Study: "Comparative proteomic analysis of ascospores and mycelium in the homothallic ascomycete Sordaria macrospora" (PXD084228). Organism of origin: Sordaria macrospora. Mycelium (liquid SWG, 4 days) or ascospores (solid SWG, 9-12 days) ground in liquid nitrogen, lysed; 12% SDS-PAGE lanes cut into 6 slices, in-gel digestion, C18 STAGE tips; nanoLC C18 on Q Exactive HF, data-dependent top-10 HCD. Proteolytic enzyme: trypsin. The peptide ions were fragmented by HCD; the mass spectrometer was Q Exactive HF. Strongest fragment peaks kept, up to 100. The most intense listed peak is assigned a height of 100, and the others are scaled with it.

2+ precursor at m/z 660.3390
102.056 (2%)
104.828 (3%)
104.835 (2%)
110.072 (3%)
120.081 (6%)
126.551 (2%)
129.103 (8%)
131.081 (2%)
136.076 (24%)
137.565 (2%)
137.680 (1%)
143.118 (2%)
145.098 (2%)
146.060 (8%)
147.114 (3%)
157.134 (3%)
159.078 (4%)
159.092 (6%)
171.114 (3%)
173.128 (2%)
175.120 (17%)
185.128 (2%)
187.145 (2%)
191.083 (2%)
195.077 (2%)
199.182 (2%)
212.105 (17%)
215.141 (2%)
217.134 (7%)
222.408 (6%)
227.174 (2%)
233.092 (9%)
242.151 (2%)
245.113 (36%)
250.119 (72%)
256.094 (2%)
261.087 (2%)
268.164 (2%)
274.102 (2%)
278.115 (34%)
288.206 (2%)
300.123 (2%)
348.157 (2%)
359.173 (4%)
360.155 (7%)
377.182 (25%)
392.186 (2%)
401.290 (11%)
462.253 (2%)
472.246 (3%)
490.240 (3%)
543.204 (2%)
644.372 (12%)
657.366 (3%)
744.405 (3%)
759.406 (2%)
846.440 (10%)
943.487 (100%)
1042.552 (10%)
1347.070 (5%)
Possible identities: {"NYVPSDQDLLR": 0.99}
Modified residues: none; Chemical formula: C57H90N16O20; Theoretical neutral mass: 1318.6517 Da; Precursor error: +8.9 ppm; Neutral mass: 1318.663 Da; Order not fixed by the main ion series: N1-Y2, Q7-D8
Peak annotations:
  136.076 imm(Y)
  175.120 y1
  250.119 a2
  261.087 b2-NH3
  278.115 b2
  288.206 y2
  300.123 int PSD
  359.173 b3-H2O
  360.155 b3-NH3
  377.182 b3
  401.290 y3
  472.246 y8++
  543.204 int PSDQD
  644.372 y5
  759.406 y6
  846.440 y7
  943.487 y8
  1042.552 y9